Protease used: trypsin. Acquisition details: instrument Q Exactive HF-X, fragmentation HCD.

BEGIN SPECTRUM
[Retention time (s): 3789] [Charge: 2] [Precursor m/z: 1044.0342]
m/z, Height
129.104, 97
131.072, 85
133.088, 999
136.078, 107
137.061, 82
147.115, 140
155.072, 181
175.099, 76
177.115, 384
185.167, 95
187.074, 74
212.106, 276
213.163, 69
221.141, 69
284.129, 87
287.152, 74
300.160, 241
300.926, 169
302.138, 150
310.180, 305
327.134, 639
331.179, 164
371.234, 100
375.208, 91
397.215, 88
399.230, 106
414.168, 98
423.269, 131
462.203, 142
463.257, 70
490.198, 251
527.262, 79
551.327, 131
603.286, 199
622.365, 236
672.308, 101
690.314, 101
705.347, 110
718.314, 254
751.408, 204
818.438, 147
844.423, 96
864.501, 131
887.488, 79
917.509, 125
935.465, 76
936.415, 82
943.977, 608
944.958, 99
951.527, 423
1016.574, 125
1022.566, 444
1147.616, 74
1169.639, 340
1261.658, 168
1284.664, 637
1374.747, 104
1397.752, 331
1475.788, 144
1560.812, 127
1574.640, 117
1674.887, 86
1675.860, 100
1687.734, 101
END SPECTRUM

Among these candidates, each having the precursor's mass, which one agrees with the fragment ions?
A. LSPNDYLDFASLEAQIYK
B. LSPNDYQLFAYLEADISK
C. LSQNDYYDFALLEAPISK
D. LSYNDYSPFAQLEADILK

Candidate A. Totals of matched b and y ions: 13 for A, 5 for B, 2 for C and 3 for D.

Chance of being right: 0.99
Ion assignments: internal PND (327.134) | y11 (1284.664) | y16^2 (943.977) | y9 (1022.566) | y8 (951.527) | y10 (1169.639) | y12 (1397.752) | y2 (310.180) | internal PNDYLD (718.314) | internal PNDY (490.198) | y5 (622.365) | y6 (751.408) | internal PNDYL (603.286) | y1 (147.115) | y7 (864.501) | y3 (423.269) | y4 (551.327) | y13 (1560.812) | imm(Y) (136.078) | b6-18 (672.308) | b6 (690.314) | internal SPND (414.168) | y1-18 (129.104) | y16-17^2 (935.465)